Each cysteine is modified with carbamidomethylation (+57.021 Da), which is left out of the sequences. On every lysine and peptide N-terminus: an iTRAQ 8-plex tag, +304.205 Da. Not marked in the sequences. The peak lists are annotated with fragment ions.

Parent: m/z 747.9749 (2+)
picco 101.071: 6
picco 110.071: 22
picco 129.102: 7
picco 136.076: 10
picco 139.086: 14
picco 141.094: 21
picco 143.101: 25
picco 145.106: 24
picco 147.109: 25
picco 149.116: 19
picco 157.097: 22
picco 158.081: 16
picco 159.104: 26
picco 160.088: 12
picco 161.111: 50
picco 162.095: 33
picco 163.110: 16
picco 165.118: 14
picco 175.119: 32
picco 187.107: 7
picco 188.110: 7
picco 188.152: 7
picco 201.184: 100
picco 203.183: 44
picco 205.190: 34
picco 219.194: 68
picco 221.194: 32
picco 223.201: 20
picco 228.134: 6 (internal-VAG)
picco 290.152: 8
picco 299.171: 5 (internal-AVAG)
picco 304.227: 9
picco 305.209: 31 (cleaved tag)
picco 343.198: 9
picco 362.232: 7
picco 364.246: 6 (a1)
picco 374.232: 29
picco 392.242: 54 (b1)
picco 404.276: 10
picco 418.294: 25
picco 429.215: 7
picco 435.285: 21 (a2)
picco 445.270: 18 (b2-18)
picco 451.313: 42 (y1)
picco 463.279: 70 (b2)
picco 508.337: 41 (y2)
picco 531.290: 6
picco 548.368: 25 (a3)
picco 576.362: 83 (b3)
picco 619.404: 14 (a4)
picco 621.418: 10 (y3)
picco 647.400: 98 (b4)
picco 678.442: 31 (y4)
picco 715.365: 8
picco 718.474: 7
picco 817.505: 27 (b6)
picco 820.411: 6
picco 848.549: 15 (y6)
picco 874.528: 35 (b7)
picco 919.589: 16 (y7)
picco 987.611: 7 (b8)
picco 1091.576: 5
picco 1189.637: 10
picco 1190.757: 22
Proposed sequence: SALAVAGIGK
Probability correct: 99%
Close rivals: -
Modified residues: only the fixed ones
Chemical formula: C53[13C]14H119N17[15N]2O18
Bonds covered: 8 of 9
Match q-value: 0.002
Observed mass: 1493.935 Da

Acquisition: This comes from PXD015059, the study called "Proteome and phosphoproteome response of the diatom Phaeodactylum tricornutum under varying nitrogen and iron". The sample was taken from Phaeodactylum tricornutum. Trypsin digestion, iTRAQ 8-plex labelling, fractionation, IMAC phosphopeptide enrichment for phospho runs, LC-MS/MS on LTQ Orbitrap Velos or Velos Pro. Experimental condition: material: cells. Proteolytic enzyme: trypsin. Run on LTQ Orbitrap Velos.